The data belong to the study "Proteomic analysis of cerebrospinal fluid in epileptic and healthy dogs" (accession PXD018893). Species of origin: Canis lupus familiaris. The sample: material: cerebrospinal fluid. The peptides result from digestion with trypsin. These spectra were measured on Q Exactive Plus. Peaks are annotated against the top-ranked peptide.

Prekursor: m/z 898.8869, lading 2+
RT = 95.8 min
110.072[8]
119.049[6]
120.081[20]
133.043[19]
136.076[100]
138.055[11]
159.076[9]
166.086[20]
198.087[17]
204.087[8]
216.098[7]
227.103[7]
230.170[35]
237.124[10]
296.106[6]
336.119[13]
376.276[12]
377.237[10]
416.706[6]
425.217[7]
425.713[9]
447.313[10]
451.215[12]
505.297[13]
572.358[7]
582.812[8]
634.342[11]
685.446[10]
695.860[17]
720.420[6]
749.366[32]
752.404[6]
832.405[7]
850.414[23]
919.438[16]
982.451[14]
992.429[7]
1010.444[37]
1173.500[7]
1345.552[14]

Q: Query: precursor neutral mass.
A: The calculation (m/z − 1.00728) × 2 returns 1795.759 Da.

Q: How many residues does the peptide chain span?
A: 14 residues.

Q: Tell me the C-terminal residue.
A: The residue is phenylalanine (F).

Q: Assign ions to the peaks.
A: 166.09 is y(1), 237.12 is y(2), 377.24 is b(1), 505.30 is b(2), 634.34 is b(3), 749.37 is b(4), 850.41 is b(5), 1010.44 is b(6), 1173.50 is b(7), 1345.55 is b(9), 832.41 is b(5)-H2O, 992.43 is b(6)-H2O, 982.45 is a(6), 159.08 is int(SA), 198.09 is int(AGS-H2O), 216.10 is int(AGS), 336.12 is int(YGD), 120.08 is Imm-F, 133.04 is Imm-C(cam), 136.08 is Imm-Y, 230.17 is cleaved tag

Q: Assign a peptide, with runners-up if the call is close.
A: [+229.1629]-FQEDTC[+57.0215]YGDAGSAF
ID confidence: near certain